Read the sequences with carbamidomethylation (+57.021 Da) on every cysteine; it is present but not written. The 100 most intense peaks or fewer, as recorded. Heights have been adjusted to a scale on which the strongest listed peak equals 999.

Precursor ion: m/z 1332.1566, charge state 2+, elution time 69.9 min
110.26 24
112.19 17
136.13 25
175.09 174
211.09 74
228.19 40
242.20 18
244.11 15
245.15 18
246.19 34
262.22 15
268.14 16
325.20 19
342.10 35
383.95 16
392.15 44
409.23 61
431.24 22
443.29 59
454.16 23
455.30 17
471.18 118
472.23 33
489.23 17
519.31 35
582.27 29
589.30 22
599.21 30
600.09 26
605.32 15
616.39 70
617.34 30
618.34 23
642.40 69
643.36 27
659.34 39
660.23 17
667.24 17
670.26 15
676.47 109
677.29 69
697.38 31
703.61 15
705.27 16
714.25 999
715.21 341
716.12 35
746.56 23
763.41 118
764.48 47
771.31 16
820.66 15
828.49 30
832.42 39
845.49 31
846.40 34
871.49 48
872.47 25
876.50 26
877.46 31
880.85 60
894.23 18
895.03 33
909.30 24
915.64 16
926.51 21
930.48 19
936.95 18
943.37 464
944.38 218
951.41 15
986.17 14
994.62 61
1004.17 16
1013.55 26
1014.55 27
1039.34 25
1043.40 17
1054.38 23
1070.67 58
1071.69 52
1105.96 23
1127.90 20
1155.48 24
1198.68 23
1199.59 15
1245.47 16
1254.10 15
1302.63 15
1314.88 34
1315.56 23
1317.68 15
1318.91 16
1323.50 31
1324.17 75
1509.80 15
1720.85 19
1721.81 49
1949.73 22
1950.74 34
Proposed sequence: ARNEQDGGDLVYFQGHISPGIYAR
ID confidence: 99%
Not ruled out: nothing close
PTMs: none; Precursor error: +3.7 ppm; Share of listed intensity explained: 65%; Cleavages seen: 17 of 23; Measured neutral mass: 2662.299 Da; Order taken from the database: A1-N3, L10-V11, Y12-F13, P19-I21
Peak assignments: immonium Y at 136.13 | y1 at 175.09 | b2-17 at 211.09 | y2 at 246.19 | b3-17 at 325.20 | b3 at 342.10 | y3-17 at 392.15 | y3 at 409.23 | a4 at 443.29 | b4-17 at 454.16 | b4 at 471.18 | b4 13C at 472.23 | b5-17 at 582.27 | b5 at 599.21 | y6-17 at 659.34 | y6-17 13C at 660.23 | y6 at 676.47 | b6-17 at 697.38 | b6 at 714.25 | b6 13C at 715.21 | y7 at 763.41 | y7 13C at 764.48 | b7 at 771.31 | b8 at 828.49 | y8 at 876.50 | b9 at 943.37 | b9 13C at 944.38 | y9 at 1013.55 | b10-17 at 1039.34 | y10 at 1070.67 | b11 at 1155.48 | y11 at 1198.68 | y11 13C at 1199.59

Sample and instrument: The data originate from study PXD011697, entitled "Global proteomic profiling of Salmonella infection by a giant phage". Sample organism: Salmonella phage SPN3US. Sample details: material: cells; medium: M9CA medium with glucose. The proteins were cleaved with trypsin. MS instrument: Orbitrap Fusion Lumos. MS2 resolution: low (0.5 m/z tolerance).